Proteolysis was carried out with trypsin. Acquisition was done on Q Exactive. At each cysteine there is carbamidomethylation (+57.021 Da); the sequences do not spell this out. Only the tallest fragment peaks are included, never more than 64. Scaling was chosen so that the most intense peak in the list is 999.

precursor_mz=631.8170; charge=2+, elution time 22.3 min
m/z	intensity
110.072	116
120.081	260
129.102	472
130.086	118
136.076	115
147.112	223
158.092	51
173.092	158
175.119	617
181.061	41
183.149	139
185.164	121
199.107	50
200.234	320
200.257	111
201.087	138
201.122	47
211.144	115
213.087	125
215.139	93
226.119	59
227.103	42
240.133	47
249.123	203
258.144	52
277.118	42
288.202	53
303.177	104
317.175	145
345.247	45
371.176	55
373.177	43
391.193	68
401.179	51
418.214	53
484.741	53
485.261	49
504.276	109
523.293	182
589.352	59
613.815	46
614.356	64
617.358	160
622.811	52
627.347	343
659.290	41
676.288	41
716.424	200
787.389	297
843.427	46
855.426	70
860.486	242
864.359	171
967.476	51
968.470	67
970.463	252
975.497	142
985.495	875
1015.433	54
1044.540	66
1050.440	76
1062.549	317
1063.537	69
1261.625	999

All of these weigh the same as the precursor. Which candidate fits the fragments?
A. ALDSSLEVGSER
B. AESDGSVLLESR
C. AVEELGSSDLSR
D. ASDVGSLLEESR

B: AESDGSVLLESR. Compare the matched b and y ions: 2 for A, 9 for B, 1 for C and 3 for D.

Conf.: almost certain
Peak labels:
175.119 → y1+
391.193 → y3+
504.276 → y4+
617.358 → y5+
716.424 → y6+
860.486 → y8+
975.497 → y9+
1062.549 → y10+
201.087 → b2+
158.092 → y1-NH3+
373.177 → y3-H2O+
1044.540 → y10-H2O+
173.092 → a2+
622.811 → parent-H2O++